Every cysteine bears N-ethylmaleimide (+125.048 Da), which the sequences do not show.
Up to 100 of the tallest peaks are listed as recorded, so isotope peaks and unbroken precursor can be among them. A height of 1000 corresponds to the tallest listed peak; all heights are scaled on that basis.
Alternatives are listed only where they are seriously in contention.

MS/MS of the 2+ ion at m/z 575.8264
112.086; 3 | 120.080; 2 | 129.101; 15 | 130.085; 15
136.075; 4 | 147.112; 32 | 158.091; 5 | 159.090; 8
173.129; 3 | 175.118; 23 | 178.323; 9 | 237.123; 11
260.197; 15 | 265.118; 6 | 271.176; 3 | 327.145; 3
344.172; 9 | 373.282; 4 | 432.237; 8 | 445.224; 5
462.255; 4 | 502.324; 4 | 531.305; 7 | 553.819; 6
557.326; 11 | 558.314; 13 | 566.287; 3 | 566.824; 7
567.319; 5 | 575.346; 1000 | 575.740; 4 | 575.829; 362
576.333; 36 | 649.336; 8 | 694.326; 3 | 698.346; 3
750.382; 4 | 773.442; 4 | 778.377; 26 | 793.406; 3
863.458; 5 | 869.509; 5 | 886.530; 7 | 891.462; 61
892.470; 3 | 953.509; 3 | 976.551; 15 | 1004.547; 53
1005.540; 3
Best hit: TYLRDELLK (99%)
Theoretical neutral mass: 1149.6394 Da | Bonds covered: 6 of 8 | Order not shown by the fragments: T1-Y2, R4-D5
Peak identities: 575.829 (p(2+)), 891.462 (b7), 1004.547 (b8), 576.333 (p(2+) M+1), 147.112 (y1), 778.377 (b6), 130.085 (y1-17), 129.101 (y1-18), 976.551 (a8), 260.197 (y2), 237.123 (a2), 649.336 (b5), 886.530 (y7), 566.824 (p-18(2+)), 265.118 (b2), 863.458 (a7), 869.509 (y7-17), 750.382 (a6), 773.442 (y6), 136.075 (Imm-Y), 502.324 (y4), 373.282 (y3), 892.470 (b7 M+1), 112.086 (Imm-R-17)

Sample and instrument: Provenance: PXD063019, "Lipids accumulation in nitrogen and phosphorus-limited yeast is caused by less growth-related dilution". Species listed for the study: Yarrowia lipolytica and Rhodotorula toruloides. Sample details: strain: IFO0880; material: cells; method: label-free data-dependent acquisition, Orbitrap Fusion Lumos. The peptides result from digestion with trypsin. Fragmentation technique: HCD.